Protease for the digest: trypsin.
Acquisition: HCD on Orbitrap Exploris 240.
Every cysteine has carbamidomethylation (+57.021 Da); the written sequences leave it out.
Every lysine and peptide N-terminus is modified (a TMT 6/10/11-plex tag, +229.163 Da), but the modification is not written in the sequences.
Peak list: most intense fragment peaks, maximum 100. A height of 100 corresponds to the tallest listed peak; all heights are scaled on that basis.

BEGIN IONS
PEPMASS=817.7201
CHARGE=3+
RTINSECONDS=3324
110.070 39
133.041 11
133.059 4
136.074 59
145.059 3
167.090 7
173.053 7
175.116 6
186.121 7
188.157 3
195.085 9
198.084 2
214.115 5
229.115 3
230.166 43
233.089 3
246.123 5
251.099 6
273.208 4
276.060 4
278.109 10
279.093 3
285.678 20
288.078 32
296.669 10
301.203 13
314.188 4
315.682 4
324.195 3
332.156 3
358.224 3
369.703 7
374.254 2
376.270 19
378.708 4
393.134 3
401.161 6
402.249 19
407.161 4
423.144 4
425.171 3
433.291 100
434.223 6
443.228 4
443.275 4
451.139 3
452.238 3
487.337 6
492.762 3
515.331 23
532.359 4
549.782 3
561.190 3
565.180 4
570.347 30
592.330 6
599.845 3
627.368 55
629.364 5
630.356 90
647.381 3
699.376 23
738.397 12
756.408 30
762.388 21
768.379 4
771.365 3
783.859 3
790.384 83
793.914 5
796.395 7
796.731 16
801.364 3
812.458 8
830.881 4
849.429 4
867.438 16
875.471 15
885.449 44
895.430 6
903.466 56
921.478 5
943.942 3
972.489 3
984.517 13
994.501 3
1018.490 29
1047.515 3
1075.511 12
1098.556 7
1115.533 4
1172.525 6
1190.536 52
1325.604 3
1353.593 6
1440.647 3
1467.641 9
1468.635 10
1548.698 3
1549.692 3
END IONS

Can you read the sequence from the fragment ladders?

The precursor sits at m/z 817.7201 with charge 3+, so the neutral mass is 2450.138 Da.

y ions, from the C-terminus, starting at water plus a proton (19.018):
y1 376.270: +357.252 = K(+229.16)
y2 433.291: +57.021 = G
y3 570.347: +137.056 = H
y4 627.368: +57.021 = G
y5 756.408: +129.040 = E
y6 885.449: +129.041 = E
y7 984.517: +99.068 = V
y8 1098.556: +114.039 = N
y(n) 1548.698: +450.142 = an unassigned stretch
Taking the last y ion from MH+ leaves 902.45 = an unassigned stretch

b ladder, read from the N-terminal end, beginning with a proton (1.007):
b1 301.203: +300.196 = A with the terminal +229.16
b2 402.249: +101.046 = T
b3 515.331: +113.082 = L/I
b4 630.356: +115.025 = D
b5 790.384: +160.028 = C(+57.02)
b6 903.466: +113.082 = L/I
b7 1018.490: +115.024 = a gap consistent with D
b8 1075.511: +57.021 = G
b9 1190.536: +115.025 = D
b10 1353.593: +163.057 = Y
b11 1467.641: +114.048 = N

So far the sequence reads ATLDCL[115.024 Da]GDYNVEEGHGK, with masses in place of the unread parts. L = Leu or Ile.

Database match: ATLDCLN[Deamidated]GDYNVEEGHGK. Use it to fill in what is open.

115.024: N[Deamidated], 115.027 by calculation
Total: 2450.179 Da calculated, 2450.138 Da from the precursor.

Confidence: 99%
Fragment annotation: 110.070 (imm. H) | 133.041 (imm. C(cam)) | 136.074 (imm. Y) | 145.059 (internal-N[Deamidated]G-CO) | 167.090 (internal-GH-CO) | 173.053 (internal-N[Deamidated]G) | 186.121 (internal-NV-CO) | 195.085 (internal-GH) | 214.115 (internal-NV) | 229.115 (internal-LD) | 230.166 (tag ion) | 251.099 (internal-DY-CO) | 273.208 (a1) | 276.060 (internal-DC) | 278.109 (internal-YN) | 279.093 (internal-DY) | 285.678 (y3 2+) | 288.078 (internal-N[Deamidated]GD) | 301.203 (b1) | 314.188 (y4 2+) | 369.703 (y5-H2O 2+) | 374.254 (a2) | 376.270 (y1) | 378.708 (y5 2+) | 393.134 (internal-DYN) | 401.161 (internal-LN[Deamidated]GD) | 402.249 (b2) | 433.291 (y2) | 434.223 (y6-H2O 2+) | 443.228 (y6 2+) | 451.139 (internal-N[Deamidated]GDY) | 487.337 (a3) | 492.762 (y7 2+) | 515.331 (b3) | 549.782 (y8 2+) | 570.347 (y3) | 627.368 (y4) | 630.356 (b4) | 738.397 (y5-H2O) | 756.408 (y5) | 762.388 (a5) | 790.384 (b5) | 867.438 (y6-H2O) | 875.471 (a6) | 885.449 (y6) | 903.466 (b6) | 984.517 (y7) | 1018.490 (b7) | 1047.515 (a8) | 1075.511 (b8) | 1098.556 (y8) | 1172.525 (b9-H2O) | 1190.536 (b9) | 1325.604 (a10) | 1353.593 (b10) | 1467.641 (b11) | 1468.635 (b11 isotope) | 1548.698 (y12) | 1549.692 (b12-NH3)